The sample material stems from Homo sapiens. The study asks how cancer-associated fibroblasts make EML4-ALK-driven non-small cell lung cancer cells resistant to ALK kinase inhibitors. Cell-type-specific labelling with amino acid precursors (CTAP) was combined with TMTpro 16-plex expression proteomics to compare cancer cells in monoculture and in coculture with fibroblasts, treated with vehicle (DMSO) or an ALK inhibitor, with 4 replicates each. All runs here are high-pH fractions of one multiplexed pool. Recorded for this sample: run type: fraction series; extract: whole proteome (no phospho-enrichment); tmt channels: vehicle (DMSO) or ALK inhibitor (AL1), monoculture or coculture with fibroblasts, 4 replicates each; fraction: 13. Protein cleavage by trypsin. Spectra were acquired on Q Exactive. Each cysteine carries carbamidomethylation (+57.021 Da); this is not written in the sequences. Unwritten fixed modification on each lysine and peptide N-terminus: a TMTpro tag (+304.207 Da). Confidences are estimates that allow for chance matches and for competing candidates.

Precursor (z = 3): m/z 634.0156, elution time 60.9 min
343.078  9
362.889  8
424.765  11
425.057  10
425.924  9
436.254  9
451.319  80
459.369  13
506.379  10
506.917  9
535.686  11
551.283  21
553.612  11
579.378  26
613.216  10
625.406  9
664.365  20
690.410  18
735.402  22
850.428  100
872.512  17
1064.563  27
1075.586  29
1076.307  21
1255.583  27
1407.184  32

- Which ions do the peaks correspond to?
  {"451.319": "y1 +K", "579.378": "y2 +Q", "436.254": "b1 +M", "551.283": "b2 +D", "664.365": "b3 +L", "735.402": "b4 +A", "850.428": "b5 +D", "1064.563": "b7 +LT", "690.410": "y3-NH3"}

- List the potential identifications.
  1. MDLADLTEQQK [99%]

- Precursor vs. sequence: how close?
  The calculated m/z equals 634.0162; accordingly, the error equals -1.0 ppm.

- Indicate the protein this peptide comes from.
  Mitochondrial ribosome-associated GTPase 1 (MTG1, Q9BT17), residues 85 to 95.

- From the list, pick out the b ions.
  b1, b2, b3, b4, b5 and b7.